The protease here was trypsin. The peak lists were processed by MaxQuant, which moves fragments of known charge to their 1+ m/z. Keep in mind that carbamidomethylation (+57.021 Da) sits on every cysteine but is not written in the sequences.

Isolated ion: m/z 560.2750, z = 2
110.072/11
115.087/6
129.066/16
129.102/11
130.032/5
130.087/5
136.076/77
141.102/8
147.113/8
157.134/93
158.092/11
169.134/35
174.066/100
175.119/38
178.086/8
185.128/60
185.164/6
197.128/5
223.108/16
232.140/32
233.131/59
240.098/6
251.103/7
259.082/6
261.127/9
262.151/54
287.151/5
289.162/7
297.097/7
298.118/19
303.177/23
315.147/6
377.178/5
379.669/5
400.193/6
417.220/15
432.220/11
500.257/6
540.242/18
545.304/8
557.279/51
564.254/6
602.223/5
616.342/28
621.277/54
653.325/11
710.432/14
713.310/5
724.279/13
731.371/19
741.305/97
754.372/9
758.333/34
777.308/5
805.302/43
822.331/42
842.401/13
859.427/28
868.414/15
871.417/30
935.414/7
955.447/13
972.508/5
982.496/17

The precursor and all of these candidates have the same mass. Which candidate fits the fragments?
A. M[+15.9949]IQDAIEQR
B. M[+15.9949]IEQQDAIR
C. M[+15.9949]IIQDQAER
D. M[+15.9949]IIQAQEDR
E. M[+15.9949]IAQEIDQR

Selected: A, M[+15.9949]IQDAIEQR. Matches among the b and y ions: 9 for A, 4 for B, 4 for C, 4 for D and 5 for E.

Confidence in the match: 0.99
Matched peaks: 158.09 [y1-NH3+], 175.12 [y1+], 197.13 [b2-CH4SO+], 233.13 [a2+], 261.13 [b2+], 303.18 [y2+], 432.22 [y3+], 545.30 [y4+], 616.34 [y5+], 731.37 [y6+], 842.40 [y7-NH3+], 859.43 [y7+], 972.51 [y8+]